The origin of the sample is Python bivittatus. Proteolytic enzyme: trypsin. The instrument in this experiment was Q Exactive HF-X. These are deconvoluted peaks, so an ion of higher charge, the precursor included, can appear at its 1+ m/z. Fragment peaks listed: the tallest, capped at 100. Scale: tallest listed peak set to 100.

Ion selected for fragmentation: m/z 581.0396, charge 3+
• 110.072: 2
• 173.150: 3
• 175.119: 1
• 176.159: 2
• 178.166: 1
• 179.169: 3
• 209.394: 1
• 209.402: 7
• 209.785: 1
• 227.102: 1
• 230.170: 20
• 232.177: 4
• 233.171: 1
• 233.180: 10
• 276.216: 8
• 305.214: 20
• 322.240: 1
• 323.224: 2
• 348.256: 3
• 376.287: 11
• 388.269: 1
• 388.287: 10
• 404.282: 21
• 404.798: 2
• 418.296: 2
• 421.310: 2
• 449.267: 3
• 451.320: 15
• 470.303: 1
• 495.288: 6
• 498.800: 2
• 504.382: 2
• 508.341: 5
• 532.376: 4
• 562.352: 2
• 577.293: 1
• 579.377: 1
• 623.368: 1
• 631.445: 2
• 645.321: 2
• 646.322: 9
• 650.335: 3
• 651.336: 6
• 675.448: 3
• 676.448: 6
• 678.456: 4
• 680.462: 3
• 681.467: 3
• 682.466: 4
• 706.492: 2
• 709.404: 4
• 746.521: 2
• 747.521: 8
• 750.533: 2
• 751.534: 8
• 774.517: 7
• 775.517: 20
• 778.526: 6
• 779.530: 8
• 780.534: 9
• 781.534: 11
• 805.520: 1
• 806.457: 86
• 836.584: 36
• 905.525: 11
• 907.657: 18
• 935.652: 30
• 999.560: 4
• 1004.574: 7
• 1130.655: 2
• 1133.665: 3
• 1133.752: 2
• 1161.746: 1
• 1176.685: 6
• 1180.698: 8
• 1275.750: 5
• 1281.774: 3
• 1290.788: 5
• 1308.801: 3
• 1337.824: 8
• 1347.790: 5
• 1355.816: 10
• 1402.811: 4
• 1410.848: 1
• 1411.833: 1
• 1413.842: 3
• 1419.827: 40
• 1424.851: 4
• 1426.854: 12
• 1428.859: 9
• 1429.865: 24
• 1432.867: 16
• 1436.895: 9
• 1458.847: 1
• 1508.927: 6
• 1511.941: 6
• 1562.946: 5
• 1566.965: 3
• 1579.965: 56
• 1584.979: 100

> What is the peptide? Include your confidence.
1. [+304.2071]-VK[+304.2071]VPEEK[+304.2071] (0.95)

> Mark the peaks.
305.214 (tag ion) | 376.287 (a1) | 404.282 (b1) | 451.320 (y1) | 508.341 (b4-NH3^2) | 562.352 (y2-H2O) | 709.404 (y3) | 806.457 (y4) | 836.584 (b2) | 905.525 (y5) | 907.657 (a3) | 935.652 (b3) | 1133.752 (a5) | 1161.746 (b5) | 1290.788 (b6) | 1337.824 (y6)

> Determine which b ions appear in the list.
b1, b2, b3, b5 and b6.

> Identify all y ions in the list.
y1, y3, y4, y5 and y6.